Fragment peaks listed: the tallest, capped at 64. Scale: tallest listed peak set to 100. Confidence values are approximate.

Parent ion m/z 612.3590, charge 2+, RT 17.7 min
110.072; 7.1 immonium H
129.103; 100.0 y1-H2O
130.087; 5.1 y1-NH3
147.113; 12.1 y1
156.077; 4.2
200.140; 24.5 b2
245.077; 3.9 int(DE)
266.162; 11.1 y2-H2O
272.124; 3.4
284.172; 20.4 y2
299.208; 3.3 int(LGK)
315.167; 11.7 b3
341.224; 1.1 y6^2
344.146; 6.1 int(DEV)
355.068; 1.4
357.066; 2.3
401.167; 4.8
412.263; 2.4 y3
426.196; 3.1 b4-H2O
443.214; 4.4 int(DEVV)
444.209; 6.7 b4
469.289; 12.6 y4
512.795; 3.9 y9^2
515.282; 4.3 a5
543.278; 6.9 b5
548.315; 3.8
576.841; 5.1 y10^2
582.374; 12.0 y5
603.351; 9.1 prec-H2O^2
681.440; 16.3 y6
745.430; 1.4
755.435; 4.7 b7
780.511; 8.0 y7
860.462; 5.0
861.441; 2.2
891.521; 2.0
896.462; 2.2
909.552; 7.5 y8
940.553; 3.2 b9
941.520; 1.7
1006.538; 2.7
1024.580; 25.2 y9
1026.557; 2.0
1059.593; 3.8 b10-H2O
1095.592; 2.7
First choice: AKDEVVLGKHK - 99%
Formula: C54H94N16O16
Error: +0.1 ppm
Bond coverage: 10 of 10
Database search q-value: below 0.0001
Measured neutral mass: 1222.703 Da

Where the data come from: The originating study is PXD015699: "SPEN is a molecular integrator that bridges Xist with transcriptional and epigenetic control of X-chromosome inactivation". Sampled organism(s): Mus musculus. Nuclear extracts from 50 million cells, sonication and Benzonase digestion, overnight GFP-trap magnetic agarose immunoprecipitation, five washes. Sample conditions: material: nuclear extract; extract: GFP-trap immunoprecipitate. Protease: trypsin. The mass spectrometer used was Q Exactive HF-X, with HCD as the fragmentation method.